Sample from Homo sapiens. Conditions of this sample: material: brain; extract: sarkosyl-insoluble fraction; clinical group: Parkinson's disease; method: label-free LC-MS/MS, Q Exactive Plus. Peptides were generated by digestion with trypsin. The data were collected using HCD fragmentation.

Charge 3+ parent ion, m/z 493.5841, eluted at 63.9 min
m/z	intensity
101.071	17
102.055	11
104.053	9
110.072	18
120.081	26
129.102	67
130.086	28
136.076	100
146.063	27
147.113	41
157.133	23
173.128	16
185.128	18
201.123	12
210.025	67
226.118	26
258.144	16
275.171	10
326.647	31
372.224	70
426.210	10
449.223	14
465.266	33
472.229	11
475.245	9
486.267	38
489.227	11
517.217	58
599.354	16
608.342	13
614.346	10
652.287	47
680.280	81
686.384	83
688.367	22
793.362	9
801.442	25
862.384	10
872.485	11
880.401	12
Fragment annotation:
147.113	y1 +K
275.171	y2 +Q
372.224	y3 +P
486.267	y4 +N
599.354	y5 +I
686.384	y6 +S
517.217	b4
680.280	b5 +Y
793.362	b6 +L
880.401	b7 +S
129.102	y1-H2O
130.086	y1-NH3
258.144	y2-NH3
862.384	b7-H2O
102.055	a1
652.287	a5
173.128	internal LS-CO
201.123	internal LS
226.118	internal PQ
101.071	imm(Q)
136.076	imm(Y)
Plausible peptides:
1. ERAC[Carbamidomethyl]YLSINPQK (99%)
PTMs: carbamidomethylation on C4
Monoisotopic mass: 1477.7347 Da
Error: -2.9 ppm
Backbone bonds with an ion: 8 of 11
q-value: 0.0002
Order taken from the database: E1-C4